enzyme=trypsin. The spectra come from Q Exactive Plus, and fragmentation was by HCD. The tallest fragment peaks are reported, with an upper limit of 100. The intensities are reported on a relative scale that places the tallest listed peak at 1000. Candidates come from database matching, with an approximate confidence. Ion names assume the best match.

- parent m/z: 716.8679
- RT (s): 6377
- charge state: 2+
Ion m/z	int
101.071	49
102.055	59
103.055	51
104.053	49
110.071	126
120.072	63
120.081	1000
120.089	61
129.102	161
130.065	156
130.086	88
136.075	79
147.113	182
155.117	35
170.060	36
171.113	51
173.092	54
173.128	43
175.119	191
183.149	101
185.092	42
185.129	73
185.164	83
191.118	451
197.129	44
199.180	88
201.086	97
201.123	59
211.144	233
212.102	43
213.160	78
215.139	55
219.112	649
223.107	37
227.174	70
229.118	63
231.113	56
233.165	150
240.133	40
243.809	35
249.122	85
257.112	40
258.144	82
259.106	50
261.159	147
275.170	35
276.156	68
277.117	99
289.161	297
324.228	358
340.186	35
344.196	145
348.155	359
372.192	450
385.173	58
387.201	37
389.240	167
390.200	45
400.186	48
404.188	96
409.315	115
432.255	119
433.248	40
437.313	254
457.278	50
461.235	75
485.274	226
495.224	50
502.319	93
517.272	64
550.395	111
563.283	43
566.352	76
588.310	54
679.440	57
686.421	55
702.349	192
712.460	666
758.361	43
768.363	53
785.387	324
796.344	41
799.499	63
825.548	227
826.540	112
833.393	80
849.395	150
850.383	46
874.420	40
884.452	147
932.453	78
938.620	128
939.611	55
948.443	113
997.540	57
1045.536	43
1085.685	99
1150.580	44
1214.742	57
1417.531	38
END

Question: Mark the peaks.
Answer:
- y_1 +R, 175.119
- y_2 +N, 289.161
- y_3 +D, 404.188
- y_4 +L, 517.272
- y_5 +A, 588.310
- y_6 +N, 702.349
- y_7 +M(+15.99), 849.395
- y_8 +V, 948.443
- b_2 +(-17.03)-QF, 259.106
- b_3 +I, 372.192
- b_4 +L, 485.274
- y_7-CH4SO, 785.387
- y_8-CH4SO, 884.452
- y_9-CH4SO, 997.540
- a_2, 231.113
- a_3, 344.196
- a_4, 457.278
- immonium Q, 101.071
- immonium M, 104.053
- immonium F, 120.081

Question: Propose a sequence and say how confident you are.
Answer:
* (-17.03)-QFILVM(+15.99)NALDNR 99%
Probable co-eluting peptide: FAEFLLPLLIEK [z=2] - y_1 147.113, b_2 219.112, y_2 276.156, b_3 348.155, y_3 389.240, b_4 495.224, y_4 502.319, y_6 712.460, y_7 825.548, y_8 938.620, y_10 1214.742